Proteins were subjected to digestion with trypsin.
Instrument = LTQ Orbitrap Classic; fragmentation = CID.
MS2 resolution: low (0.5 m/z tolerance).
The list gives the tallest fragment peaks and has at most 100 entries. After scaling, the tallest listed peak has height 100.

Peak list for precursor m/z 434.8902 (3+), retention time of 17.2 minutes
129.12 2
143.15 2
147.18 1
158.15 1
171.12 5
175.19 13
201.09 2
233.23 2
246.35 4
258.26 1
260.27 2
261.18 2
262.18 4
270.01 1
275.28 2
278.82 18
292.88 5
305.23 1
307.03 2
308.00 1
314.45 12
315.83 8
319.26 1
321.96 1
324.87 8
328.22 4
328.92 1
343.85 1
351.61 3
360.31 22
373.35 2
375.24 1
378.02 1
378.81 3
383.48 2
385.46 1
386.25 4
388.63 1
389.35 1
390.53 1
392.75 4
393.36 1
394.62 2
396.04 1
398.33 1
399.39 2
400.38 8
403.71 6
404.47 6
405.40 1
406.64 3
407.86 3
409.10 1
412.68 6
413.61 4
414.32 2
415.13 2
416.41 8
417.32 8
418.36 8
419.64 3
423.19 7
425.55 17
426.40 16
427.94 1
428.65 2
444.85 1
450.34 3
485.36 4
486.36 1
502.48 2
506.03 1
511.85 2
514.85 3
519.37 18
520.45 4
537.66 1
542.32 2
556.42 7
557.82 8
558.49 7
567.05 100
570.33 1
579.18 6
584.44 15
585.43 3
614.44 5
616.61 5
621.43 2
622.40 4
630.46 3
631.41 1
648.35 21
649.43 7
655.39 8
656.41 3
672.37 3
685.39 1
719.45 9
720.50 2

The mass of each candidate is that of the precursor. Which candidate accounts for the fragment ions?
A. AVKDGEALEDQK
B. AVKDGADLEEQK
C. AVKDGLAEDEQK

Pick C, AVKDGLAEDEQK.

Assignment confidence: 0.99
Identified fragments:
mz,ion
171.12,b2
275.28,y2
360.31,y6(2+)
414.32,b4
450.34,b9(2+)
514.85,b10(2+)
519.37,y4
520.45,y4 M+1
567.05,y10(2+)
584.44,b6
585.43,b6 M+1
648.35,y5
649.43,y5 M+1
655.39,b7
656.41,b7 M+1
719.45,y6
720.50,y6 M+1